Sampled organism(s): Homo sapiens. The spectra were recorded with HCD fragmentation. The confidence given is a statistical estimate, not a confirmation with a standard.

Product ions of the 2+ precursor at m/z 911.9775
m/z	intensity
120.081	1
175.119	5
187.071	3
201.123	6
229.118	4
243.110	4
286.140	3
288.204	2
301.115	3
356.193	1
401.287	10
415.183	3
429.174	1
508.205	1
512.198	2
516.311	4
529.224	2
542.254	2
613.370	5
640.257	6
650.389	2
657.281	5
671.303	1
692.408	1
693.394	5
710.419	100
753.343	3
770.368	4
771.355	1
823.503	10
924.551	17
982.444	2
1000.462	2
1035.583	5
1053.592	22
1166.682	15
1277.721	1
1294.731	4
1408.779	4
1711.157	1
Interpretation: DLGENQLETLPPDLLR, high
Elemental formula: C79H131N21O28 | Calculated monoisotopic mass: 1821.9472 Da | Precursor mass error: -3.7 ppm | Explained intensity: 96% | Bond coverage: 14 of 15 | Residues whose order the peaks leave open: D1-L2
Peaks accounted for: y1 (175.119), int(GE) (187.071), a2 (201.123), b2 (229.118), int(NQ) (243.110), b3 (286.140), y2 (288.204), int(GEN) (301.115), int(NQL) (356.193), y3 (401.287), b4 (415.183), int(GENQ) (429.174), b5-NH3 (512.198), y4 (516.311), b5 (529.224), y5 (613.370), b6-NH3 (640.257), b6 (657.281), y6-H2O (692.408), y6-NH3 (693.394), y6 (710.419), b7-NH3 (753.343), b7 (770.368), y7 (823.503), y8 (924.551), b9-H2O (982.444), b9 (1000.462), y9-H2O (1035.583), y9 (1053.592), y10 (1166.682), y11-NH3 (1277.721), y11 (1294.731), y12 (1408.779)